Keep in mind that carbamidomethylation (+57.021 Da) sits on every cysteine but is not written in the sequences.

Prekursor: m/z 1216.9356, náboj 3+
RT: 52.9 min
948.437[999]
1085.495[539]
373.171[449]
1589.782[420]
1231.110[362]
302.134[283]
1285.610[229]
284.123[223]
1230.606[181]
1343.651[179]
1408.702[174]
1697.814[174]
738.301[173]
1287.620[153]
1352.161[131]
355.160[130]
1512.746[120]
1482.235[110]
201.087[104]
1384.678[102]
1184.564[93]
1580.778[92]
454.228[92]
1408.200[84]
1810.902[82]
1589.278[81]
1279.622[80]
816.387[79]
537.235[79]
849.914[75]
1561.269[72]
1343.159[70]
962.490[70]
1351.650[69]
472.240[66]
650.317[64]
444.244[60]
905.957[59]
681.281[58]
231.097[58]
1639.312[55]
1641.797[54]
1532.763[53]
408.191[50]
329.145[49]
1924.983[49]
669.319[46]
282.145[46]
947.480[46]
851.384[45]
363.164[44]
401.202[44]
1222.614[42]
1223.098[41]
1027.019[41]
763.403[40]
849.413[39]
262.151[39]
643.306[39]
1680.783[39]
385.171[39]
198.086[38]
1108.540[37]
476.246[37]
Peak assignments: 262.151 (y2); 681.281 (y6); 738.301 (y7); 851.384 (y8); 948.437 (y9); 1085.495 (y10); 1184.564 (y11); 1285.610 (y12); 643.306 (y12^2+); 1384.678 (y13); 1512.746 (y14); 1697.814 (y16); 849.413 (y16^2+); 1810.902 (y17); 905.957 (y17^2+); 962.490 (y18^2+); 1027.019 (y19^2+); 1108.540 (y20^2+); 1230.606 (y22^2+); 1287.620 (y23^2+); 1351.650 (y24^2+); 1408.200 (y25^2+); 1589.278 (y29^2+); 302.134 (b3); 373.171 (b4); 472.240 (b5); 947.480 (b10); 1680.783 (y16-17); 1580.778 (y29-17^2+); 284.123 (b3-18); 355.160 (b4-18); 454.228 (b5-18); 669.319 (b8-18); 816.387 (b9-18); 444.244 (a5); 201.087 (int. EA); 231.097 (int. TE); 363.164 (int. GGTF); 401.202 (int. TEAV); 408.191 (int. PFY); 537.235 (int. PFYE); 650.317 (int. PFYEL); 763.403 (int. PFYELL); 849.914 (y16^2+ 13C); 1231.110 (y22^2+ 13C); 1352.161 (y24^2+ 13C); 1408.702 (y25^2+ 13C)
Interpretation: ATEAVGGTFIQNPFYELLGQQVTVHPIGGACMSR
Confidence: 98%
Modifications: only the fixed ones
Monoisotopic mass: 3647.7865 Da
Error: -0.4 ppm
Explained intensity: 82%
Bond coverage: 22 of 33
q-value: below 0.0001
From protein: Cholesterol oxidase (CTHT_0027980, G0S7F7)
Location: 588-621
Species: Chaetomium thermophilum

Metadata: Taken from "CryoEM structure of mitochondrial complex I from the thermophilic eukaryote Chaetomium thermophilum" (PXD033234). This one is from Thermochaetoides thermophila. Recorded for this sample: material: purified mitochondrial complex I. Protease for the digest: trypsin. Fragmentation by HCD; spectra measured on Orbitrap Fusion Lumos.